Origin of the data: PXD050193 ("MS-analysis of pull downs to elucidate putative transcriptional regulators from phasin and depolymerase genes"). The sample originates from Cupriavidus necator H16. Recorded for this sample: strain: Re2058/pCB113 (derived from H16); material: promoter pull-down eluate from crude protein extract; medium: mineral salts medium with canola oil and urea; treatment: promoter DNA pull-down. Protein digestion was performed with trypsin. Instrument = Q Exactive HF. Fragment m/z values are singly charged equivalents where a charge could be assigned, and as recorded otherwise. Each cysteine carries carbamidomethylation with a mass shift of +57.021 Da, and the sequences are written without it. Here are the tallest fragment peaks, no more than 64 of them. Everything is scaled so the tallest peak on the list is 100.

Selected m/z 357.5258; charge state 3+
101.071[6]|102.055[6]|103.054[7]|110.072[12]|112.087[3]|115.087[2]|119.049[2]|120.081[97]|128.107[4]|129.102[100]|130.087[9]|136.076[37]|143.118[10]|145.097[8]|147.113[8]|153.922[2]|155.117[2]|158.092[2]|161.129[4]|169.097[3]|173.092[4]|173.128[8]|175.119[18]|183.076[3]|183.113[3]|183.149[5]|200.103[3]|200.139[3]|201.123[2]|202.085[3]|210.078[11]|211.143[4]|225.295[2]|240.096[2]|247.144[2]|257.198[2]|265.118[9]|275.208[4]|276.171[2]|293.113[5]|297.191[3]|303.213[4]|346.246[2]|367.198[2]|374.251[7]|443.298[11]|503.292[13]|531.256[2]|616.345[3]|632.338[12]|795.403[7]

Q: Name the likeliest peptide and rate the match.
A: FKYEEAKR
Conf.: high
Runners-up: n/a

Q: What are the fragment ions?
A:
imm E: 102.055
imm R-NH3: 112.087
imm F: 120.081
imm Y: 136.076
y1-NH3: 158.092
y1: 175.119
internal AK: 200.139
internal YE-CO: 265.118
b2: 276.171
internal YE: 293.113
y2: 303.213
y3: 374.251
y4: 503.292
y5: 632.338
y6: 795.403

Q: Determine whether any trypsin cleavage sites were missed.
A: 2; cleavage was missed after K2 and K7.

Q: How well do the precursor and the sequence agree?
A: Since the calculated m/z is 357.5258, the error works out to -0.1 ppm.

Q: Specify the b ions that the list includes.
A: b2.